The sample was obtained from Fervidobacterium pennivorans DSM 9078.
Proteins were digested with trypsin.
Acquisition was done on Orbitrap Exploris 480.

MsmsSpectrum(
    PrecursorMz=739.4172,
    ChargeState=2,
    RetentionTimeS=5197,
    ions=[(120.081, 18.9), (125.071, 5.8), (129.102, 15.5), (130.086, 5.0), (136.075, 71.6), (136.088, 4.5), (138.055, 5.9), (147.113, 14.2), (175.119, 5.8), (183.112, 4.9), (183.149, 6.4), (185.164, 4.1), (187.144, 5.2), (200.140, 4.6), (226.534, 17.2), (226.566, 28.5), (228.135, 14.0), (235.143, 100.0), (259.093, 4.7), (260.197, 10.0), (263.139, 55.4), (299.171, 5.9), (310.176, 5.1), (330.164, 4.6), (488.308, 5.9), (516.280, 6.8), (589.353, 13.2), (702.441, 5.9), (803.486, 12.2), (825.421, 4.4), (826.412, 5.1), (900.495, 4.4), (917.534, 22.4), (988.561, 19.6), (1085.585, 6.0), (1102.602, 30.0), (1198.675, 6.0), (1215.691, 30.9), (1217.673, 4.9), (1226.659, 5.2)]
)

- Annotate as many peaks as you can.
  235.143 a2 | 136.075 Imm-Y | 263.139 b2 | 1215.691 y11 | 1102.602 y10 | 917.534 y8 | 988.561 y9 | 129.102 y1-H2O | 147.113 y1 | 228.135 int(LN) | 589.353 y5 | 803.486 y7 | 260.197 y2 | 1198.675 y11-NH3 | 1085.585 y10-NH3 | 299.171 int(LNA) | 488.308 y4 | 702.441 y6 | 130.086 y1-NH3 | 330.164 int(LTD) | 200.140 int(LN-CO) | 900.495 y8-NH3

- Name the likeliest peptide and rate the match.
  1. YVLNANTLTDIIK: 99%

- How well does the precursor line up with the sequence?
  Against the calculated m/z of 739.4167, the error is +0.7 ppm.

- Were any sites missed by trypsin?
  It has none.

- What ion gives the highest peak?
  m/z: 235.143 | Ion: a2 | Description: the first 2 residues (YV), charge 1+, minus CO